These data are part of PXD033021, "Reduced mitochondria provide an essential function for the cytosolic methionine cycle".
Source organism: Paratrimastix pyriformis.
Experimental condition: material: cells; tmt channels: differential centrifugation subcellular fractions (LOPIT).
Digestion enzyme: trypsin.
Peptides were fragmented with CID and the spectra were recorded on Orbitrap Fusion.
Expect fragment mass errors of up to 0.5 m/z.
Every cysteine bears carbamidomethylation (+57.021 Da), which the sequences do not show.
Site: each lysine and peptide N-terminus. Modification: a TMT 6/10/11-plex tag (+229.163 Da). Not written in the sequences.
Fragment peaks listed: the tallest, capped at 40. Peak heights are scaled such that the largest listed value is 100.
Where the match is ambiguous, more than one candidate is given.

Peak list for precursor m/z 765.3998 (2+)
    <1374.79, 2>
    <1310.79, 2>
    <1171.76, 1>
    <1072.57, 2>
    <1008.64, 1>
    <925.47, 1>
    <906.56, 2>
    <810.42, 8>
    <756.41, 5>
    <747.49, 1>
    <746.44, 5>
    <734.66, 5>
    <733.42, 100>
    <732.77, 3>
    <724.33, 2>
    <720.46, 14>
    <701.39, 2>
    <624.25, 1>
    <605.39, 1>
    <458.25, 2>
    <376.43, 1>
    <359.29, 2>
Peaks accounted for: y5 = 810.42, b2 +EV = 458.25, b3 +F = 605.39, b4 +D = 720.46, b6 +GE = 906.56, parent-H2O++ = 756.41
What it could be:
  EVFDGEM[+15.9949]TK (very strong, 99%)
Molecular formula: C61[13C]8H110N12[15N]2O22S; Monoisotopic mass: 1528.7849 Da; Precursor error: +0.1 ppm; Share of listed intensity explained: 20%; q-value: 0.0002; Protein: Proteasome subunit alpha type (PAPYR_948, A0ABQ8UUW4); Residues: 198-206